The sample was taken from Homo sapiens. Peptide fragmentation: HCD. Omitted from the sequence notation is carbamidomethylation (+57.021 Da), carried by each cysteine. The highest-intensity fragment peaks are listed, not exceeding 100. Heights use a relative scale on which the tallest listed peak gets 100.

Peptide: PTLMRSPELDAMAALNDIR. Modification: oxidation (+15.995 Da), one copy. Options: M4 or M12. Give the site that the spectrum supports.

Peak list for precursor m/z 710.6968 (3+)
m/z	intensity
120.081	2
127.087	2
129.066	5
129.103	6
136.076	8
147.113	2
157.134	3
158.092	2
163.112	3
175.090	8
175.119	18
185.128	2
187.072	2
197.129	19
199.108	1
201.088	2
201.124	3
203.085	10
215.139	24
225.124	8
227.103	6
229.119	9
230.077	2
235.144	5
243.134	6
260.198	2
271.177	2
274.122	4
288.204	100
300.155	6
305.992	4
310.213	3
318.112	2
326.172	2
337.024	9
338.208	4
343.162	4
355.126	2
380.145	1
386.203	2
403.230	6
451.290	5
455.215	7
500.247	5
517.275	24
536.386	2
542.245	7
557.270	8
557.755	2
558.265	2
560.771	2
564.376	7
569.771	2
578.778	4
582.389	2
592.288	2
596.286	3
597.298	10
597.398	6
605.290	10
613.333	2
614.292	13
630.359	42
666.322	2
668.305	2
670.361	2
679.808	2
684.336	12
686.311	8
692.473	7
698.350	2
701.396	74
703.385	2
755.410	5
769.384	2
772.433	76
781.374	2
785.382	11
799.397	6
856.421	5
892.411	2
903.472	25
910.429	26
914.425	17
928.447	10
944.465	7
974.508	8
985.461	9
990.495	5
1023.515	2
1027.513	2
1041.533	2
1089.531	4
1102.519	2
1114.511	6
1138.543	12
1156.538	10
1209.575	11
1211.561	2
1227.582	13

The site is M4, and the peptide is written PTLM[Oxidation]RSPELDAMAALNDIR. It is M4, and not M12, that fits y8 at 903.472, b8 at 928.447 and b11 at 1227.582.

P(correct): 99%
Assigned peaks: {"y2": 288.204, "y7": 772.433, "y6": 701.396, "y5": 630.359, "b8-H2O": 910.429, "y8": 903.472, "y4": 517.275, "int(TL)": 215.139, "int(TL-H2O)": 197.129, "y1": 175.119, "b11": 1227.582, "b10-H2O": 1138.543, "b11-H2O": 1209.575, "b8": 928.447, "int(AM)": 203.085, "b11-H2O 2+": 605.290, "int(LD)": 229.119, "y9": 974.508, "int(AM-CO)": 175.090, "int(EL-H2O)": 225.124, "int(PELD)": 455.215, "y3": 403.230, "int(LDA)": 300.155, "int(PE)": 227.103, "b7": 799.397, "int(EL)": 243.134, "y4-NH3": 500.247, "y7-NH3": 755.410, "int(LND)": 343.162, "b10 2+": 578.778, "y10": 1089.531, "int(AMA)": 274.122, "int(AL-CO)": 157.134, "int(LD-CO)": 201.124, "b10-H2O 2+": 569.771, "int(DA)": 187.072, "y2-NH3": 271.177, "b9-H2O": 1023.515, "y1-NH3": 158.092, "y5-NH3": 613.333, "b9": 1041.533, "int(AL)": 185.128, "int(DAM)": 318.112, "y12 2+": 666.322, "y3-NH3": 386.203, "int(ND)": 230.077, "b2": 199.108}